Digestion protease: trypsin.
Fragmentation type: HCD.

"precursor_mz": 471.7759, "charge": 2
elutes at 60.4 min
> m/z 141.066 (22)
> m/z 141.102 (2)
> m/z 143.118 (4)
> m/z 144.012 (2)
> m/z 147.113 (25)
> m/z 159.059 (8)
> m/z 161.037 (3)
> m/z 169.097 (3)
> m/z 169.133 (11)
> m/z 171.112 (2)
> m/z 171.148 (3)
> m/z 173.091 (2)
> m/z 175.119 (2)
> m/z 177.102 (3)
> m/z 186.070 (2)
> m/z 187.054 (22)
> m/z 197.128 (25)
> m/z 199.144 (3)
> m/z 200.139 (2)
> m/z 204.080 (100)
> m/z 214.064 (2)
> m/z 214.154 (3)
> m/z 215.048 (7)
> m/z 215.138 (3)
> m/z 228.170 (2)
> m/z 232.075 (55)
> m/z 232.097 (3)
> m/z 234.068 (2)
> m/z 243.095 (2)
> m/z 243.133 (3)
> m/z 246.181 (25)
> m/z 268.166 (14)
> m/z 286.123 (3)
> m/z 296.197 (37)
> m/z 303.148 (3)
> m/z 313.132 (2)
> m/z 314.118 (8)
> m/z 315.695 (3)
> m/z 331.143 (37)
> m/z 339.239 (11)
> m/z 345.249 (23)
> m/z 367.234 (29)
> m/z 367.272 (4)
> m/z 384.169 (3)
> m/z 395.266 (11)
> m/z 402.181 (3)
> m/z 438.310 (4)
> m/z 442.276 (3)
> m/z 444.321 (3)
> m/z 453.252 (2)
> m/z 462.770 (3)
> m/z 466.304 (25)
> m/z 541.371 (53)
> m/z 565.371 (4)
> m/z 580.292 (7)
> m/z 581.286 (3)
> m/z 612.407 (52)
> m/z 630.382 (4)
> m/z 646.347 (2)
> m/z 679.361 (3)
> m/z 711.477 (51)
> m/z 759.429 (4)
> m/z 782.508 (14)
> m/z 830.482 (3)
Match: C[Carbamidomethyl]AVAPVVVK (99%)
Precursor mass error: +0.4 ppm; Explained intensity: 78%; Cleavages seen: 8 of 8; Protein: Valine--tRNA ligase (valS, Q6MQK8); Residues: 806-814; Order taken from the database: none
Ion assignments: y1 +K 147.113, y2 +V 246.181, y3 +V 345.249, y4 +V 444.321, y5 +P 541.371, y6 +A 612.407, y7 +V 711.477, y8 +A 782.508, b2 +C[Carbamidomethyl]A 232.075, b3 +V 331.143, b4 +A 402.181, y2-H2O 228.170, b2-H2O 214.064, b3-H2O 313.132, b4-H2O 384.169, b6-H2O 580.292, b7-H2O 679.361, a2 204.080, a3 303.148, prec-H2O(2+) 462.770, internal AP-CO 141.102, internal AV-CO 143.118, internal AP 169.097, internal PV-CO 169.133, internal AV 171.112, internal VV-CO 171.148, internal PV 197.128, internal VV 199.144, internal VAP 268.166, internal PVV 296.197, internal VAPV 367.234, internal PVVV 395.266